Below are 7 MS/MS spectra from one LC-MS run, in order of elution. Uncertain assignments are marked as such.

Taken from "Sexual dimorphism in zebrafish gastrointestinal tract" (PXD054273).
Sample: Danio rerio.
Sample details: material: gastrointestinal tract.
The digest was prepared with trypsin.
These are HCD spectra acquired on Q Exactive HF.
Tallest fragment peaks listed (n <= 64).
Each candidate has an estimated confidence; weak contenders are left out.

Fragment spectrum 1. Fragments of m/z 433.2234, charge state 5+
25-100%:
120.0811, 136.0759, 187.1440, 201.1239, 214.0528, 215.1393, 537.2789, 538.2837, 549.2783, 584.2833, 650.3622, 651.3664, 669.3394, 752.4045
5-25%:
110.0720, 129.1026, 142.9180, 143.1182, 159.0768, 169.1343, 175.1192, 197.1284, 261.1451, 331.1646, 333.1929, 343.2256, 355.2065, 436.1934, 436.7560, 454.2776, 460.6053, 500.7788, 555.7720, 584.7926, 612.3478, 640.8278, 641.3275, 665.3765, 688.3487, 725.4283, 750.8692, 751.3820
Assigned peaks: 110.0720 = imm. H | 120.0811 = imm. F | 136.0759 = imm. Y | 175.1192 = y1 | 436.1934 = internal-PSHN | 549.2783 = b5 | 555.7720 = y8^2+ | 584.2833 = y9^2+ | 640.8278 = y10^2+ | 641.3275 = y10^2+ 13C | 669.3394 = y11^2+ | 688.3487 = y5 | 750.8692 = y12^2+
Best match: LPSHNIYGLGEH(cam)VHQTFR (prob. 25%); LPSHNIYGLGE(cam)HVHQTFR (prob. 10%)
The doubt is over which residue is modified.

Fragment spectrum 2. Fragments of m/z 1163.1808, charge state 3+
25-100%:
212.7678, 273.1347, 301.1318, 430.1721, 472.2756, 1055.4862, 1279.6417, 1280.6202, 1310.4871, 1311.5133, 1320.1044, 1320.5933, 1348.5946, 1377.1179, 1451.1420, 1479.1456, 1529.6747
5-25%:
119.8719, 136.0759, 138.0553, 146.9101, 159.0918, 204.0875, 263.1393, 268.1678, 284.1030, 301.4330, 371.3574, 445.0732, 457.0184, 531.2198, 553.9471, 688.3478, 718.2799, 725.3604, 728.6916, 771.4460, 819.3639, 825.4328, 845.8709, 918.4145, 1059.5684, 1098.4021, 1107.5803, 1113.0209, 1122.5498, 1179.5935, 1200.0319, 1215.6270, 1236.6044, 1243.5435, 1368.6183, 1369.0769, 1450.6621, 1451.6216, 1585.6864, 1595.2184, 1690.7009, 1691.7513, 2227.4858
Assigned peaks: 136.0759 = imm. Y | 159.0918 = imm. W | 273.1347 = a2 | 284.1030 = b2-17 | 301.1318 = b2 | 430.1721 = b3 | 472.2756 = y4 | 531.2198 = b4 | 688.3478 = y6 | 718.2799 = b6-17 | 918.4145 = y16-17^2+ | 1055.4862 = y18^2+ | 1179.5935 = y10 | 1236.6044 = y11 | 1320.1044 = y24^2+ | 1348.5946 = y25^2+ | 1368.6183 = y26-17^2+ | 1377.1179 = y26^2+ | 1450.6621 = y27^2+ | 1479.1456 = y28^2+ | 1529.6747 = y29^2+ | 1585.6864 = y30-17^2+
Best match: NWETGFGGPGSSSNPC(cam)SQTYHGPSIH(cam)SEPEVK (prob. 30%); NWETGFGGPGSSSNPC(cam)SQTYH(cam)GPSIHSEPEVK (prob. 5%)
The doubt is over which residue is modified.

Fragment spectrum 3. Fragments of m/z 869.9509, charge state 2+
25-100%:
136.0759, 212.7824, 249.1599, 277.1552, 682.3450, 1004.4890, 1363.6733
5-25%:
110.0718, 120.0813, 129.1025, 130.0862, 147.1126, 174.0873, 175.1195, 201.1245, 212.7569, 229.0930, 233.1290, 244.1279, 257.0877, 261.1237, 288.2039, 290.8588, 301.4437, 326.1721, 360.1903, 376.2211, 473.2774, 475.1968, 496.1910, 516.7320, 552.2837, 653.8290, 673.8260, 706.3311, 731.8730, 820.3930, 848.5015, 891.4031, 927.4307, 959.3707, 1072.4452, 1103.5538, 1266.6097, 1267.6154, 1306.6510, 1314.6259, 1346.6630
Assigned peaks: 110.0718 = imm. H | 136.0759 = imm. Y | 175.1195 = y1 | 233.1290 = internal-PY-28 | 249.1599 = a2 | 261.1237 = internal-PY | 277.1552 = b2 | 360.1903 = internal-YVP | 376.2211 = b3 | 473.2774 = b4 | 552.2837 = y9^2+ | 673.8260 = y11-17^2+ | 682.3450 = y11^2+ | 706.3311 = y5 | 731.8730 = y12^2+ | 848.5015 = b7 | 891.4031 = y7 | 1004.4890 = y8 | 1103.5538 = y9 | 1266.6097 = y10 | 1267.6154 = y10 13C | 1346.6630 = y11-17 | 1363.6733 = y11
Best match: IYVPYVIANH(cam)YSSR (prob. 70%)

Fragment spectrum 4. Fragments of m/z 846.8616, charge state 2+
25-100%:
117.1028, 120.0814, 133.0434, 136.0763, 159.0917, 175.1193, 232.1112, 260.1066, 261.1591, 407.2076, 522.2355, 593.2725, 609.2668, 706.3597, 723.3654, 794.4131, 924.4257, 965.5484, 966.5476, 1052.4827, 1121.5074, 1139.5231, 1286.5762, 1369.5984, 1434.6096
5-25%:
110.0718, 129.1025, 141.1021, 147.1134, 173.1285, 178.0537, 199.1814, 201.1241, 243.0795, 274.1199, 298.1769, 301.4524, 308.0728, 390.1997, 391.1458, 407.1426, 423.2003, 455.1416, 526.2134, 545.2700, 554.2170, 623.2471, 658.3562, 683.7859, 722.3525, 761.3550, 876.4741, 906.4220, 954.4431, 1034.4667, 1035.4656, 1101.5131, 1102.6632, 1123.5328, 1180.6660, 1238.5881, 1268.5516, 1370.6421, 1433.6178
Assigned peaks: 120.0814 = imm. F | 133.0434 = imm. C(cam) | 159.0917 = imm. W | 175.1193 = y1 | 232.1112 = a2 | 260.1066 = b2 | 308.0728 = internal-C(cam)M(ox) | 407.1426 = b3 | 407.2076 = y3 | 455.1416 = internal-C(cam)M(ox)F | 522.2355 = y4 | 526.2134 = a4 | 554.2170 = b4 | 593.2725 = y5 | 706.3597 = y6 | 906.4220 = y7-18 | 924.4257 = y7 | 1034.4667 = y8-18 | 1035.4656 = y8-17 | 1052.4827 = y8 | 1121.5074 = y9-18 | 1139.5231 = y9 | 1286.5762 = y10 | 1433.6178 = y11 | 1434.6096 = y11 13C
Best match: VC(cam)M(ox)FSQW(diox)IADTMR (prob. 90%)
Modifications: carbamidomethylation on C2, oxidation on M3 and dioxidation on W7
Order taken from the database: V1-C2, T11-M12

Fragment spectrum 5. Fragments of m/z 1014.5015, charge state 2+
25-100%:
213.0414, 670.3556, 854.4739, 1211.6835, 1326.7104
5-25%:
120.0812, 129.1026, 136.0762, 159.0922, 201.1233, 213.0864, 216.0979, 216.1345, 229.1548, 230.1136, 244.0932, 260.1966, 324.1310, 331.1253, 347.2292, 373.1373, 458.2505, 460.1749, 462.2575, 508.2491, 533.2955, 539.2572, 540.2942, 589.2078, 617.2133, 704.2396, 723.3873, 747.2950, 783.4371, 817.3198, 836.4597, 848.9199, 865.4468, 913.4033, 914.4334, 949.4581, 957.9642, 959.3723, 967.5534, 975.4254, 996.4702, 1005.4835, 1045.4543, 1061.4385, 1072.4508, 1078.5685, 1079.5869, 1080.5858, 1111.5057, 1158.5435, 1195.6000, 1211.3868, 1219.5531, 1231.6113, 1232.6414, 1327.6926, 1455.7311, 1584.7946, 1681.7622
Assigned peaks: 120.0812 = imm. F | 201.1233 = b2 | 213.0864 = internal-DP | 216.0979 = internal-N(deam)Q-28 | 216.1345 = internal-SK | 244.0932 = internal-N(deam)Q | 260.1966 = y2 | 324.1310 = internal-HAD | 331.1253 = internal-SN(deam)Q | 347.2292 = y3 | 373.1373 = internal-N(deam)QE | 462.2575 = y4 | 533.2955 = y5 | 670.3556 = y6 | 783.4371 = y7 | 817.3198 = b7 | 836.4597 = y8-18 | 854.4739 = y8 | 914.4334 = y16^2+ | 949.4581 = y17-17^2+ | 957.9642 = y17^2+ | 967.5534 = y9 | 1005.4835 = precursor-18^2+ | 1061.4385 = b9 | 1211.6835 = y11 | 1326.7104 = y12 | 1455.7311 = y13 | 1584.7946 = y14 | 1681.7622 = b15
Best match: ISN(deam)QEEDPFIAIHADSKL (prob. 75%); ISNQ(deam)EEDPFIAIHADSKL (prob. 25%)
The doubt is over which residue is modified.
Source protein: Alpha-amylase (amy2a, Q6P5J0)
Species: Danio rerio

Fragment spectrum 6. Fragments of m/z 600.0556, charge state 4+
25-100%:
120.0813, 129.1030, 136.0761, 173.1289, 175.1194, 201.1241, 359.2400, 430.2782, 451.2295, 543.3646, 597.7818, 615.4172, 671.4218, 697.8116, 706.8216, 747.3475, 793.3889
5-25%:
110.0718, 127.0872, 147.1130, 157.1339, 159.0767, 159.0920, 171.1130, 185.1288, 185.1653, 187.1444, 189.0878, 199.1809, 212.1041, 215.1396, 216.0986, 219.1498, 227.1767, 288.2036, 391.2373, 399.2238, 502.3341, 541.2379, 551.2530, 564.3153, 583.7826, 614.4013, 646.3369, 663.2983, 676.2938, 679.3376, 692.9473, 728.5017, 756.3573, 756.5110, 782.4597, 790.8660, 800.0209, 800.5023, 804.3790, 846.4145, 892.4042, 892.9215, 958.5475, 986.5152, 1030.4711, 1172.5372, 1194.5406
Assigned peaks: 110.0718 = imm. H | 136.0761 = imm. Y | 157.1339 = internal-LA-28 | 175.1194 = y1 | 185.1288 = internal-LA | 216.0986 = internal-SQ | 288.2036 = y2 | 359.2400 = y3 | 430.2782 = y4 | 541.2379 = b9^2+ | 543.3646 = y5 | 597.7818 = b10^2+ | 614.4013 = y6 | 663.2983 = b11^2+ | 671.4218 = y7 | 697.8116 = b12-18^2+ | 706.8216 = b12^2+ | 747.3475 = b13-18^2+ | 756.3573 = b13^2+ | 782.4597 = y8-17 | 790.8660 = b14-18^2+ | 892.4042 = b16^2+ | 1194.5406 = b10
Best match: YDLAAH(cam)HSELMSVSQGAIAALR (prob. 20%); YDLAAHH(cam)SELMSVSQGAIAALR (prob. 20%); YD(cam)LAAHHSELMSVSQGAIAALR (prob. 15%); (cam)-YDLAAHHSELMSVSQGAIAALR (prob. 10%)
The doubt is over which residue is modified.

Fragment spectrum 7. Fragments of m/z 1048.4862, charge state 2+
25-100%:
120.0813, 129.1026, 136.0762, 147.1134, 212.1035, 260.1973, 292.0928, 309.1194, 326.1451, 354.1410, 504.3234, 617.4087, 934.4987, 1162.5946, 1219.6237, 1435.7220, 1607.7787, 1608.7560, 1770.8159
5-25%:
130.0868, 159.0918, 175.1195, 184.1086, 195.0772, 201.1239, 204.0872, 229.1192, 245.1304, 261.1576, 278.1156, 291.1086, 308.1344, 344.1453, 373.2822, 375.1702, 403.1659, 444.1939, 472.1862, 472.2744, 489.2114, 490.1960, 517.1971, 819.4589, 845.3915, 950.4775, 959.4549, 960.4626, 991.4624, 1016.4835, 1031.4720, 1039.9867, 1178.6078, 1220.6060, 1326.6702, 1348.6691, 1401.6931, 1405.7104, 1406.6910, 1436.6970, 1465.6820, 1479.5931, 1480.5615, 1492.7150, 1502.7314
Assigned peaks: 129.1026 = y1-18 | 130.0868 = y1-17 | 136.0762 = imm. Y | 147.1134 = y1 | 159.0918 = imm. W | 184.1086 = a2 | 195.0772 = b2-17 | 201.1239 = internal-DL-28 | 212.1035 = b2 | 229.1192 = internal-DL | 245.1304 = internal-IM | 260.1973 = y2 | 278.1156 = internal-NY | 308.1344 = b3-18 | 309.1194 = b3-17 | 326.1451 = b3 | 344.1453 = internal-DLD | 373.2822 = y3 | 375.1702 = internal-PNY | 472.1862 = b4-17 | 489.2114 = b4 | 504.3234 = y4 | 617.4087 = y5 | 819.4589 = y7 | 934.4987 = y8 | 991.4624 = y16^2+ | 1039.9867 = precursor-17^2+ | 1162.5946 = y10 | 1348.6691 = y11 | 1435.7220 = y12 | 1479.5931 = b12 | 1607.7787 = y13 | 1770.8159 = y14
Best match: NPNYD(cam)SWDLDSDIMLIK (prob. 60%); NPNYDSWD(cam)LDSDIMLIK (prob. 15%)
The doubt is over which residue is modified.